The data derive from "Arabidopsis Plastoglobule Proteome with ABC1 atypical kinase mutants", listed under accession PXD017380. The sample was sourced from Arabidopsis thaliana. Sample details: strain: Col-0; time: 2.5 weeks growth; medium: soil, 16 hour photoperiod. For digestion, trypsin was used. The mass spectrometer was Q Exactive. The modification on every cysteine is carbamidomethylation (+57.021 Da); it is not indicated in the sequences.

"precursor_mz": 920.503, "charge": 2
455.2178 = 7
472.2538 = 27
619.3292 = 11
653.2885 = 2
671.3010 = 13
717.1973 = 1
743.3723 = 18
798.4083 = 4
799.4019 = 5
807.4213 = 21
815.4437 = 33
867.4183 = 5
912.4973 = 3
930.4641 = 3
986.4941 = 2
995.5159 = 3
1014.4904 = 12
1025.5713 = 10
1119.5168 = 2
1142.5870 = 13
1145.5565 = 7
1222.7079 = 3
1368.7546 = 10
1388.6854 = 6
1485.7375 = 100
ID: IIKPGSVNTDPVFPNNK (confidence 0.99)
Molecular formula: C83H134N22O25
Monoisotopic mass: 1838.9890 Da
Cleavages seen: 7 of 16
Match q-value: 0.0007
Peptide ends: one end was not made by the enzyme
Annotated peaks:
ion	m/z
y4	472.2538
y7	815.4437
y8	930.4641
y10	1145.5565
y13	1388.6854
y14	1485.7375
y14^2	743.3723
y15^2	807.4213
b10	1025.5713
b13	1368.7546
y9-NH3	1014.4904